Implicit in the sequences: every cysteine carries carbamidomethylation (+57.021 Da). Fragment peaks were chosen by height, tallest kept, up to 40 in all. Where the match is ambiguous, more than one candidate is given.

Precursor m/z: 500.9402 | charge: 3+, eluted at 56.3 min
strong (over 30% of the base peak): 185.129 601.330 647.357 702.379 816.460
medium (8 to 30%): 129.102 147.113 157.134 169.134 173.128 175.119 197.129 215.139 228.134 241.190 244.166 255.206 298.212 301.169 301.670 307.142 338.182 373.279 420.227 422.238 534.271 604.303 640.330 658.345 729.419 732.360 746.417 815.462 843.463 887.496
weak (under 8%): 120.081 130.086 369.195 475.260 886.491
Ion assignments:
| m/z | ion |
|---|---|
| 147.113 | y1 |
| 307.142 | y2 |
| 420.227 | y3 |
| 534.271 | y4 |
| 647.357 | y5 |
| 746.417 | y6 |
| 843.463 | y7 |
| 422.238 | y7(2+) |
| 658.345 | b6 |
| 129.102 | y1-H2O |
| 130.086 | y1-NH3 |
| 640.330 | b6-H2O |
| 369.195 | b7-H2O(2+) |
Possible sequences:
- EKELASPVLNICK, confident
Molecular formula: C65H113N17O21S
Monoisotopic mass: 1499.8018 Da
Precursor mass error: -2.0 ppm
Bond coverage: 7 of 12
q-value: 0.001
Order taken from the database: E1-S6
Another precursor seems to contribute: LAITPLTDR (2+), giving y1 175.119, b2 185.129, b3 298.212, y5 601.330, y6 702.379, y7 815.462

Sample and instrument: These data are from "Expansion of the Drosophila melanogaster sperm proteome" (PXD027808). Sample organism: Drosophila melanogaster. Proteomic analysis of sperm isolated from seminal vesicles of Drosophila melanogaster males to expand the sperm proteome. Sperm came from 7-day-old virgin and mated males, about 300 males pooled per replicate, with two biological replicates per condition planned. The sample: strain: w1118; material: sperm from seminal vesicles; time: 7 days old; medium: cornmeal medium. The digesting enzyme was trypsin. Instrument for these spectra: Q Exactive.